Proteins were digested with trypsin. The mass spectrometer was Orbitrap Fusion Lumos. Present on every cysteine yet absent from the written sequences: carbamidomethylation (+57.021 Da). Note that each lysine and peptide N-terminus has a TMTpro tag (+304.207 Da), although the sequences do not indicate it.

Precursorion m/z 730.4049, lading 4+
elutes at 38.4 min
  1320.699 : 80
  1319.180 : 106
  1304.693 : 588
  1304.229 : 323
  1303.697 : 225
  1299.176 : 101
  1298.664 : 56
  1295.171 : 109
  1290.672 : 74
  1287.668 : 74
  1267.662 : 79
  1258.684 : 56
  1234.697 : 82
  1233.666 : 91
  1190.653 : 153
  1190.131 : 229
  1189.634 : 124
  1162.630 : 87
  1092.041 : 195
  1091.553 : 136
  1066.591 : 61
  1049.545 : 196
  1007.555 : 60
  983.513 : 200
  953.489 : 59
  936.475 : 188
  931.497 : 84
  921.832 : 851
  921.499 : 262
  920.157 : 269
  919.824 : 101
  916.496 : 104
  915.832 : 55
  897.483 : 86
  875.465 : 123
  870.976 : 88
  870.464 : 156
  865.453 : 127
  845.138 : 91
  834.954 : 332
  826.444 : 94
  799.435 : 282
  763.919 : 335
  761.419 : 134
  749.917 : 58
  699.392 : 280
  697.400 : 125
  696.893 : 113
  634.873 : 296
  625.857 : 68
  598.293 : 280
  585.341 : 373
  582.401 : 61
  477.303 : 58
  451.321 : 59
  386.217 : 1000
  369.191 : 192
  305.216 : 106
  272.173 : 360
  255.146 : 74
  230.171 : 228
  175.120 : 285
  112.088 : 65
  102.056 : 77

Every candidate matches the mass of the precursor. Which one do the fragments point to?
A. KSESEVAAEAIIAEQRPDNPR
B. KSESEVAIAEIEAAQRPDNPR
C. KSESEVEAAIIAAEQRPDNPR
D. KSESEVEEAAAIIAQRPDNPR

D. Matching b and y ions: 11 for A, 12 for B, 13 for C and 21 for D.

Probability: 99%
Fragment assignments: y1 at 175.12 | y2 at 272.17 | y3 at 386.22 | y5 at 598.29 | y8 at 953.49 | y9 at 1066.59 | y11++ at 625.86 | y13++ at 696.89 | y14++ at 761.42 | y16++ at 875.47 | y18++ at 983.51 | y20++ at 1091.55 | b3++ at 477.30 | b5++ at 585.34 | b6++ at 634.87 | b7++ at 699.39 | b8++ at 763.92 | b9++ at 799.44 | b10++ at 834.95 | b11++ at 870.46 | b18+++ at 845.14 | y2-NH3 at 255.15 | y3-NH3 at 369.19 | y8-NH3 at 936.48 | y9-NH3 at 1049.55 | y10-NH3 at 1162.63 | y11-NH3 at 1233.67 | y12-NH3 at 1304.69 | y17-NH3++ at 931.50 | b10-NH3++ at 826.44 | b18-NH3++ at 1258.68 | imm(E) at 102.06 | imm(R-NH3) at 112.09 | cleaved tag at 305.22 | y13++ 13C at 697.40